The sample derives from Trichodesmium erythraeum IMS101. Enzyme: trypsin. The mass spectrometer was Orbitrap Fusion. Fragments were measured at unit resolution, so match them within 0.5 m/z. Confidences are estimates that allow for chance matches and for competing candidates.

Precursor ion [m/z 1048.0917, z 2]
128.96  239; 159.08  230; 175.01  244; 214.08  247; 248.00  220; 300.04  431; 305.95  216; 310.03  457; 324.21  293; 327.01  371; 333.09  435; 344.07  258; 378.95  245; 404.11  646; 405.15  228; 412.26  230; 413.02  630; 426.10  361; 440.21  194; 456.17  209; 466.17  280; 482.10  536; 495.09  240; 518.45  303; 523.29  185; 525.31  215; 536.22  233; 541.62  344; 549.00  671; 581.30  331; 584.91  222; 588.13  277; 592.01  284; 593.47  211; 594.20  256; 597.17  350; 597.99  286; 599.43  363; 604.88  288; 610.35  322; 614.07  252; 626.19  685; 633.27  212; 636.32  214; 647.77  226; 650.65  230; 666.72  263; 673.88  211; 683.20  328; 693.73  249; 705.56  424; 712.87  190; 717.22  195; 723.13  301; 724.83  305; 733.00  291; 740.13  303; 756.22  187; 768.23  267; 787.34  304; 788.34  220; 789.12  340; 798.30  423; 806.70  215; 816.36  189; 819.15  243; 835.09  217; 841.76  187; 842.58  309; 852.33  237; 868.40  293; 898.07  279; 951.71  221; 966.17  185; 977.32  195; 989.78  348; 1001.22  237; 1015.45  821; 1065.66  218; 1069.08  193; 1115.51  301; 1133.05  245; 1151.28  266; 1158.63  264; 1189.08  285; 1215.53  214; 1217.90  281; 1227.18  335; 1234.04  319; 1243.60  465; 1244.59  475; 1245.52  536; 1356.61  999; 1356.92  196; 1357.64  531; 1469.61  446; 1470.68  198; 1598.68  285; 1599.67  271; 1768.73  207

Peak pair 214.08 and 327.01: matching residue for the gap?
Observed difference: 112.93. Matching residue: leucine or isoleucine (L/I). Residue mass: 113.08.

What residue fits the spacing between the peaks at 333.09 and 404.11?
The interval measures 71.02 and matches alanine (A), residue mass 71.04.

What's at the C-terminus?
R = arginine.

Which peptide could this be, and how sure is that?
NVIGLEIIEVVEQAAIASAR - 0.99

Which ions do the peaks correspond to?
1356.61  y13
1015.45  y10
626.19  b6
404.11  y4
1243.60  y12
310.03  b3-NH3
1469.61  y14
333.09  y3
327.01  b3
787.34  y8
1598.68  y15
588.13  y6
1599.67  y15 M+1
214.08  b2
175.01  y1
852.33  b8
405.15  y4 M+1
1768.73  y17
1470.68  y14 M+1

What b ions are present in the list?
b2, b3, b6 and b8.

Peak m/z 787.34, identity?
m/z 787.34 = y8; the last 8 residues (QAAIASAR), charge 1+.

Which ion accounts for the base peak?
That's y13 at m/z 1356.61, in other words the last 13 residues (IEVVEQAAIASAR), charge 1+.

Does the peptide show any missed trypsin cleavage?
No, none.